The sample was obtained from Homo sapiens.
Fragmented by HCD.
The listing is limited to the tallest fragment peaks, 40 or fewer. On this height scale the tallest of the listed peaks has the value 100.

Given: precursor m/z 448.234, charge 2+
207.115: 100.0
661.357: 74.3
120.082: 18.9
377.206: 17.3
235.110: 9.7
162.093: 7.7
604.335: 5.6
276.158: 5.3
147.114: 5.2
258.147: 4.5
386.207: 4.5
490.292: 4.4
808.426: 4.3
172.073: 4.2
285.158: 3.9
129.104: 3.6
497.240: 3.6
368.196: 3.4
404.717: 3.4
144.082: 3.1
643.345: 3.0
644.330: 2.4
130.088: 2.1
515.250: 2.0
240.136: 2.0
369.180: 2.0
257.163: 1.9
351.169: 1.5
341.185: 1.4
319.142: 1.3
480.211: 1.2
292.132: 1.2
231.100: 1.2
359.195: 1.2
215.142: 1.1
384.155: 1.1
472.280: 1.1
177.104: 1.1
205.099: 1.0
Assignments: 147.114 -> y1 +K; 276.158 -> y2 +E; 377.206 -> y3 +T; 490.292 -> y4 +I; 604.335 -> y5 +N; 661.357 -> y6 +G; 808.426 -> y7 +F; 404.717 -> y7^2; 235.110 -> b2 +SF; 292.132 -> b3 +G; 129.104 -> y1-H2O; 130.088 -> y1-NH3; 258.147 -> y2-H2O; 359.195 -> y3-H2O; 472.280 -> y4-H2O; 643.345 -> y6-H2O; 644.330 -> y6-NH3; 207.115 -> a2; 172.073 -> internal-GN; 177.104 -> internal-FG-CO; 205.099 -> internal-FG; 215.142 -> internal-IT; 231.100 -> internal-TE; 285.158 -> internal-GNI; 319.142 -> internal-FGN; 386.207 -> internal-GNIT; 120.082 -> imm F
Call: SFGNITEK (0.99)
Formula: C39H62N10O14 | Theoretical neutral mass: 894.4447 Da | Matched intensity: 90% | Backbone bonds with an ion: 7 of 7 | Observed mass: 894.453 Da